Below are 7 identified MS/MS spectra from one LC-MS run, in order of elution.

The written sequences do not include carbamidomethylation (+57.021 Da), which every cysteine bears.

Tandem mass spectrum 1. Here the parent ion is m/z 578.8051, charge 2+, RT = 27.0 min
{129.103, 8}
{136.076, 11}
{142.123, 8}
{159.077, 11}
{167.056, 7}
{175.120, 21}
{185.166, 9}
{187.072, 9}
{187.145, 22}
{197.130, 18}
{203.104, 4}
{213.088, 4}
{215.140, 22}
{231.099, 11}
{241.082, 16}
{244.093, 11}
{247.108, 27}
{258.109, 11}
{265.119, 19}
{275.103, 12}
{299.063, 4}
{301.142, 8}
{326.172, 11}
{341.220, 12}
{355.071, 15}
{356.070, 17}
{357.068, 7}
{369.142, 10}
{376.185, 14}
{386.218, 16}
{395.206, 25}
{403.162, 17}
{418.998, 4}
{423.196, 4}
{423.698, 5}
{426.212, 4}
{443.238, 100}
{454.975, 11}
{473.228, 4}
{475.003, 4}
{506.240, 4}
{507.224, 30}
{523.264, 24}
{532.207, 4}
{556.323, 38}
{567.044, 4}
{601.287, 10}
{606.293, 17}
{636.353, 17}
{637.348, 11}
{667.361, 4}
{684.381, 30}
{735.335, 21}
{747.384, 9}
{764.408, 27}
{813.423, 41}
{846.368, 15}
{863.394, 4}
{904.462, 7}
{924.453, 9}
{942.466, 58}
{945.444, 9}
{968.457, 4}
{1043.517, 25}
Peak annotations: 443.238 = y4 | 942.466 = y8 | 813.423 = y7 | 556.323 = y5 | 684.381 = y6 | 1043.517 = y9 | 187.145 = a2 | 215.140 = b2 | 175.120 = y1 | 197.130 = b2-H2O | 386.218 = y3 | 326.172 = b3-H2O | 258.109 = internal EQ | 231.099 = internal TE | 601.287 = b5 | 924.453 = y8-H2O | 426.212 = y4-NH3 | 213.088 = internal TE-H2O | 473.228 = b4 | 667.361 = y6-NH3 | 203.104 = internal TE-CO
Rank 1: LTEEQIGPNR, 0.99
Modifications: none; Protein: Nocturnin (NOCT, Q9UK39); Stretches of unproven order: P8-N9

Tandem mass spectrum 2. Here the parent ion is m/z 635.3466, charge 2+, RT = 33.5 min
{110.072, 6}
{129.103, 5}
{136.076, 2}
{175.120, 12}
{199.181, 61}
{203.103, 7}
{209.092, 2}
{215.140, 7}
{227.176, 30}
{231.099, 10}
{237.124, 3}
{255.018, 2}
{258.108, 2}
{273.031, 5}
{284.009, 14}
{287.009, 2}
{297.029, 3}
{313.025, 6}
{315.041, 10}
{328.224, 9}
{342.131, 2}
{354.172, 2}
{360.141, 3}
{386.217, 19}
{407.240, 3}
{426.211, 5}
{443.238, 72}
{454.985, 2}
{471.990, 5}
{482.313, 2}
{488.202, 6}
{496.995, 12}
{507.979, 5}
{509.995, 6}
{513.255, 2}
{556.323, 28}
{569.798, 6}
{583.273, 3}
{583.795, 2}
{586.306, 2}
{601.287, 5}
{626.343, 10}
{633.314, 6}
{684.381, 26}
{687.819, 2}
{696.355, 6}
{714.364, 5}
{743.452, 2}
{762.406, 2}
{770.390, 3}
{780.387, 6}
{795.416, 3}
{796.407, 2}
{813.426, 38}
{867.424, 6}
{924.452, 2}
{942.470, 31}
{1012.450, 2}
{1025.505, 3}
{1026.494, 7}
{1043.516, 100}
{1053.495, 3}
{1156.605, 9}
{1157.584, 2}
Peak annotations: 1043.516 = y9 | 443.238 = y4 | 199.181 = a2 | 813.426 = y7 | 942.470 = y8 | 227.176 = b2 | 556.323 = y5 | 684.381 = y6 | 386.217 = y3 | 175.120 = y1 | 231.099 = internal TE | 626.343 = parent-H2O²⁺ | 1156.605 = y10 | 328.224 = b3 | 215.140 = internal LT | 203.103 = internal TE-CO | 1026.494 = y9-NH3 | 569.798 = y10-H2O²⁺ | 488.202 = internal TEEQ | 696.355 = b6-H2O | 714.364 = b6 | 426.211 = y4-NH3 | 360.141 = internal TEE | 795.416 = y7-H2O | 1025.505 = y9-H2O | 796.407 = y7-NH3 | 924.452 = y8-H2O | 342.131 = internal TEE-H2O | 258.108 = internal EQ | 513.255 = y9-H2O²⁺ | 586.306 = b5
Rank 1: LLTEEQIGPNR, 0.99
Modifications: none; Protein: Nocturnin (NOCT, Q9UK39); Stretches of unproven order: P9-N10

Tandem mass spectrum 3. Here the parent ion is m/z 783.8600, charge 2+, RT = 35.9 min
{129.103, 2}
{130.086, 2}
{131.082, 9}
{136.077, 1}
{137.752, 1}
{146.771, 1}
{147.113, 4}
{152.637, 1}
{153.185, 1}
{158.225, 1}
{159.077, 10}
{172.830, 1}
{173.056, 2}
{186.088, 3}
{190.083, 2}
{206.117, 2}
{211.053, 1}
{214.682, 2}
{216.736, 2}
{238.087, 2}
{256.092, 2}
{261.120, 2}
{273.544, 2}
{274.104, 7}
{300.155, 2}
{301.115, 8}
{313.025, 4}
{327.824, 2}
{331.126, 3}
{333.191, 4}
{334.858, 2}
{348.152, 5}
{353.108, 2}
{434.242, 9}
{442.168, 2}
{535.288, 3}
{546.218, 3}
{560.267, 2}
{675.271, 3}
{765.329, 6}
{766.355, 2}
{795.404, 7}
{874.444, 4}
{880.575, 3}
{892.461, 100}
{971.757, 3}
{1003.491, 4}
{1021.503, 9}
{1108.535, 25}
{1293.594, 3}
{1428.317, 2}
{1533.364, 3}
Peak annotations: 892.461 = y7 | 1108.535 = y9 | 159.077 = b2 | 131.082 = a2 | 434.242 = y3 | 1021.503 = y8 | 301.115 = internal DGQ | 795.404 = y6 | 274.104 = b3 | 333.191 = y2 | 147.113 = y1 | 874.444 = y7-H2O | 1003.491 = y8-H2O | 186.088 = internal GQ | 331.126 = b4 | 535.288 = y4 | 546.218 = b6 | 129.103 = y1-H2O | 173.056 = internal DG | 256.092 = b3-H2O | 130.086 = y1-NH3 | 136.077 = immonium Y
Rank 1: SADGQSEPPYTTWK, 0.99
Modifications: none; Protein: Nocturnin (NOCT, Q9UK39); Stretches of unproven order: S1-A2, P9-Y10

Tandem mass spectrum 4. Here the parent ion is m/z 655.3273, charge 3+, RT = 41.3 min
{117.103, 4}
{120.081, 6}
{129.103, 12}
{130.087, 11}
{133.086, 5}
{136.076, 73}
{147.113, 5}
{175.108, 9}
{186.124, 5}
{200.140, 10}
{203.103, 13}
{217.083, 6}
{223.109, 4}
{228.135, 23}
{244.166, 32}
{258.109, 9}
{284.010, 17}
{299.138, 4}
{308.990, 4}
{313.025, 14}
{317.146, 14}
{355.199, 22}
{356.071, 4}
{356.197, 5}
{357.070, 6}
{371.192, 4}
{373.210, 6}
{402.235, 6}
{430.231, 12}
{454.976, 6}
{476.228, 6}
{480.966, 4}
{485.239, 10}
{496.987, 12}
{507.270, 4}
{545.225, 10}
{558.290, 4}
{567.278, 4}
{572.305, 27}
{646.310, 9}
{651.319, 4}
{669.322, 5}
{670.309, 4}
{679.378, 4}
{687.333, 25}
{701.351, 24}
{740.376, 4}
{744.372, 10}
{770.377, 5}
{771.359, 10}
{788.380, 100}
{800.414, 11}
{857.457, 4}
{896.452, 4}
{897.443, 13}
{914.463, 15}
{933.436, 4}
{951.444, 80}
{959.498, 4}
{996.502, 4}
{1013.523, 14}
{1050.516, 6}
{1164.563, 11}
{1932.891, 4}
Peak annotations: 788.380 = y7 | 951.444 = y8 | 136.076 = immonium Y | 244.166 = y2 | 572.305 = y5 | 687.333 = b6 | 701.351 = y6 | 228.135 = internal NI | 355.199 = y3-H2O | 914.463 = b8 | 317.146 = b3 | 1013.523 = b9 | 897.443 = b8-NH3 | 203.103 = b2 | 129.103 = y1-H2O | 430.231 = b4 | 130.087 = y1-NH3 | 1164.563 = y10 | 800.414 = b7 | 200.140 = internal NI-CO | 771.359 = y7-NH3 | 485.239 = internal NIQE | 258.109 = internal QE | 175.108 = a2 | 402.235 = a4 | 476.228 = y8²⁺ | 373.210 = y3 | 217.083 = internal SE | 1050.516 = y9 | 669.322 = b6-H2O | 770.377 = y7-H2O | 147.113 = y1 | 558.290 = b5 | 996.502 = b9-NH3 | 933.436 = y8-H2O | 371.192 = internal IQE | 670.309 = b6-NH3 | 896.452 = b8-H2O | 299.138 = b3-H2O
Rank 1: TTNIQELNVYSEAQEPK, 0.99
Modifications: none; Protein: Leupaxin (LPXN, O60711); Stretches of unproven order: A13-Q14

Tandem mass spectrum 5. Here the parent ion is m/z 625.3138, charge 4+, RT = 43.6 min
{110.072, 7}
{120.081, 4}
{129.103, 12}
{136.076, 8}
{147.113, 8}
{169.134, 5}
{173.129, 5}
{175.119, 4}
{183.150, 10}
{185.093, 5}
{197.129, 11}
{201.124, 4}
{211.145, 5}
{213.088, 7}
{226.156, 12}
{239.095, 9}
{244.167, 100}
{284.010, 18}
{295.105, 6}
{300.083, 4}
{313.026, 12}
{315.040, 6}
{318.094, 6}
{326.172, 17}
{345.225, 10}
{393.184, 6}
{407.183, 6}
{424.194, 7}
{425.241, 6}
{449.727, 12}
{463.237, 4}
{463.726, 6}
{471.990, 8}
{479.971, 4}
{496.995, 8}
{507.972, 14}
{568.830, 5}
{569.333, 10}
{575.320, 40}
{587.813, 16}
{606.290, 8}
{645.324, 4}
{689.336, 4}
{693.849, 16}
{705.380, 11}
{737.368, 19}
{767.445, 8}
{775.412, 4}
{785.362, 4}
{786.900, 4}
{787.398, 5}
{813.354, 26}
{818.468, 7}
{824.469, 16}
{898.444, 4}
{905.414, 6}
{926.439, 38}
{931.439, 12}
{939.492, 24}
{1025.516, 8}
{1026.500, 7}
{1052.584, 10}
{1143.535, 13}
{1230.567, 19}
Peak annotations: 244.167 = y2 | 926.439 = b8 | 813.354 = b7 | 737.368 = y13²⁺ | 326.172 = internal PID | 693.849 = y12²⁺ | 587.813 = y10²⁺ | 129.103 = y1-H2O | 226.156 = y2-H2O | 569.333 = y5 | 147.113 = y1 | 136.076 = immonium Y | 1025.516 = b9 | 606.290 = internal PEHLE | 424.194 = b4 | 110.072 = immonium H | 407.183 = b7²⁺ | 463.726 = b8²⁺ | 787.398 = y14²⁺+i | 645.324 = y11²⁺ | 898.444 = a8 | 785.362 = a7 | 786.900 = y14²⁺
Rank 1: ASQHPEYLVSPDPEHLEPIDPK, 0.90
Modifications: none; Protein: Nocturnin (NOCT, Q9UK39); Stretches of unproven order: A1-H4, P5-Y7, P13-E17, P18-D20

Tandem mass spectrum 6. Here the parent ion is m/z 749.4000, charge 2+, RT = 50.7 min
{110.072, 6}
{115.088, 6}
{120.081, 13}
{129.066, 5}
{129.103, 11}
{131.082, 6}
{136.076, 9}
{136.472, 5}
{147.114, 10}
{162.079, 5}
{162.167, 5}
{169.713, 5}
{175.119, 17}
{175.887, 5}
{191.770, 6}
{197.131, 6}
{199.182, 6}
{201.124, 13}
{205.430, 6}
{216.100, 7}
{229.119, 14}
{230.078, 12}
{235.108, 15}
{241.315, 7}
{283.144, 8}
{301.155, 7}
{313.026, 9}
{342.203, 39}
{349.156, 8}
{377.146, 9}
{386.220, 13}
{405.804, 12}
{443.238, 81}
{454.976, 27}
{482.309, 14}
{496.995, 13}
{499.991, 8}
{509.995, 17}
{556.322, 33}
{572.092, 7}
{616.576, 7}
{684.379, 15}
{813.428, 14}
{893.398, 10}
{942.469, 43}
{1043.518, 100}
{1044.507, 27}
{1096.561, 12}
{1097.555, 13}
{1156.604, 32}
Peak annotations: 1043.518 = y9 | 443.238 = y4 | 942.469 = b8 | 342.203 = b3 | 556.322 = y5 | 1156.604 = y10 | 175.119 = y1 | 684.379 = y6 | 229.119 = b2 | 813.428 = y7 | 201.124 = a2 | 386.220 = y3
Rank 1: LDLLTEEQIGPNR, 0.99
Modifications: none; Protein: Nocturnin (NOCT, Q9UK39); Stretches of unproven order: L1-D2, T5-E6, P11-N12

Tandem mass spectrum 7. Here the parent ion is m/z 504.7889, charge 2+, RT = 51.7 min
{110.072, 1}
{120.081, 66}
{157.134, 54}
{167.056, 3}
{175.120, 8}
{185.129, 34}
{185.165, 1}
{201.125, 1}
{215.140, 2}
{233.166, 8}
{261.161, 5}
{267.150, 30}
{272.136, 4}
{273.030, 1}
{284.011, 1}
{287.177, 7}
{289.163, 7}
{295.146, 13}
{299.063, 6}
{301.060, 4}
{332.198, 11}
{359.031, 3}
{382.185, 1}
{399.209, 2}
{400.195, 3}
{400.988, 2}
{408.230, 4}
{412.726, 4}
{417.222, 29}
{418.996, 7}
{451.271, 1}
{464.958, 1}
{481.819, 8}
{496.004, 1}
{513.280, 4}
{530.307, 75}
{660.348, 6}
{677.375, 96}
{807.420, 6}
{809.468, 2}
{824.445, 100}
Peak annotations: 824.445 = y6 | 677.375 = y5 | 530.307 = y4 | 120.081 = immonium F | 157.134 = a2 | 185.129 = b2 | 267.150 = internal FF-CO | 417.222 = y3 | 295.146 = internal FF | 332.198 = b3 | 233.166 = internal LF-CO | 175.120 = y1 | 289.163 = y2 | 660.348 = y5-NH3 | 807.420 = y6-NH3 | 261.161 = internal LF | 412.726 = y6²⁺ | 272.136 = y2-NH3 | 513.280 = y4-NH3 | 408.230 = internal LFF | 400.195 = y3-NH3 | 399.209 = y3-H2O
Rank 1: ALFFLQNR, 0.99
Modifications: none; Protein: Nocturnin (NOCT, Q9UK39); Stretches of unproven order: A1-L2

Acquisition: Organism: Homo sapiens. Frag. method: HCD.